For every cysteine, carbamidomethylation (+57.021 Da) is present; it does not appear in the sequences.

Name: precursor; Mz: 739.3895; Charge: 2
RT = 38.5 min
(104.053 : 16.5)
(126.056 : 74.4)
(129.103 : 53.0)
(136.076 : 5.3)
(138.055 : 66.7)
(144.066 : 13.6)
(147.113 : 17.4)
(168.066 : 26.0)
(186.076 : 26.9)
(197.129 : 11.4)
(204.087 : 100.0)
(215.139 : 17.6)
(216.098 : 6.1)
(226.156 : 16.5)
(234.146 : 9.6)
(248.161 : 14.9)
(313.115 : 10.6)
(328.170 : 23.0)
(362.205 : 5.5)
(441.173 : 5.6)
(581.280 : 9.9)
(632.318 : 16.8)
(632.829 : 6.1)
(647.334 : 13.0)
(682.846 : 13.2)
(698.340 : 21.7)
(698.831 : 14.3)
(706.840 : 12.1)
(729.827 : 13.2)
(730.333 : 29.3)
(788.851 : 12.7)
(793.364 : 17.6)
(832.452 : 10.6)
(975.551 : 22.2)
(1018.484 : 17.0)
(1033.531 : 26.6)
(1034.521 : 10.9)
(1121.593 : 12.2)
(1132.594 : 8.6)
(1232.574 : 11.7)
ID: ITMVSNGKGEVGASK (prob. 99%)
Mods: none | Molecular formula: C61H108N18O22S | Calculated monoisotopic mass: 1476.7606 Da | Matched intensity: 30% | Bond coverage: 9 of 14 | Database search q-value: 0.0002 | Protein match: Band 7 domain-containing protein (NEMVEDRAFT_v1g160746, A7RMZ4) | Organism: Nematostella vectensis | Measured neutral mass: 1476.764 Da | Residues the ladder does not order: S5-N6, G7-K8, G9-V11, G12-A13
Assignments:
- y1, 147.113
- y2, 234.146
- y4, 362.205
- y7, 647.334
- y9, 832.452
- y11, 1033.531
- y12, 1132.594
- y13^2+, 632.318
- y14^2+, 682.846
- b2, 215.139
- y1-H2O, 129.103
- b2-H2O, 197.129
- b3-H2O, 328.170
- int(GAS), 216.098
- immonium M, 104.053

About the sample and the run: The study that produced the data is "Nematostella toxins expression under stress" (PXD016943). Organism(s): Nematostella vectensis. Sample conditions: material: whole polyps (3 females pooled); strain: North Carolina population; treatment: control (20 °C, normal conditions). Cleavage enzyme: trypsin. Setup: Q Exactive, HCD.